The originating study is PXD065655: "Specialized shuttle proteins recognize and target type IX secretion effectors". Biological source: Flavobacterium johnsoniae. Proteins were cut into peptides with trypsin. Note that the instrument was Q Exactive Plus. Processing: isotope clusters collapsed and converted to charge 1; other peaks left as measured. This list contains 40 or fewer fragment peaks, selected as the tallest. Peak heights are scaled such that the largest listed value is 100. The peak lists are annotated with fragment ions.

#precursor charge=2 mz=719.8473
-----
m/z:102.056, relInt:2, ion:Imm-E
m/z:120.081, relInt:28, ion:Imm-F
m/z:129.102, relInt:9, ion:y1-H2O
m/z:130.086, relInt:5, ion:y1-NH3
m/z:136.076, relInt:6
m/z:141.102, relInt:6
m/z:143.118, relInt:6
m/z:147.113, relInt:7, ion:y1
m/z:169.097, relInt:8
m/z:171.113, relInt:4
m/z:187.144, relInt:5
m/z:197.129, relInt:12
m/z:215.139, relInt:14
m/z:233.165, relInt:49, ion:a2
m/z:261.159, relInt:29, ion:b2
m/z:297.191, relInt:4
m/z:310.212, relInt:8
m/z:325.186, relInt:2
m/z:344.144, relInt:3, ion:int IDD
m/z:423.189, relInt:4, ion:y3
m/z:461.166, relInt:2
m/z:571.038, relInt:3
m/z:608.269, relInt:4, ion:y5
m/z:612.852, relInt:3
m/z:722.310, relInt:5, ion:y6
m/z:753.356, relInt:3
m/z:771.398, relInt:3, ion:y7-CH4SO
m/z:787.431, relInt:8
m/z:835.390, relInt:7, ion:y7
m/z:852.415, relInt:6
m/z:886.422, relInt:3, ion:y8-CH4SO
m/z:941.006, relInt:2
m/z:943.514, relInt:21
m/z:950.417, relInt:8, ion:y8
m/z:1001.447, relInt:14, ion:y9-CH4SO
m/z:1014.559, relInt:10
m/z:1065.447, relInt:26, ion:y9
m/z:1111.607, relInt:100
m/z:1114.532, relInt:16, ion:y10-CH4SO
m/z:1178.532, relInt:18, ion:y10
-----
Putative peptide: IFIDDLNNAM[Oxidation]EK [0.99]
Mods: oxidation on M10
Theoretical neutral mass: 1437.6810 Da
Cleavages seen: 8 of 11
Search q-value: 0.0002
Protein: Peptidase E (SAMN05444388_101131, A0A1M5FW51)
Location: 47-58
Protein's organism: Flavobacterium johnsoniae
Order not shown by the fragments: I1-F2, N8-A9, M10-E11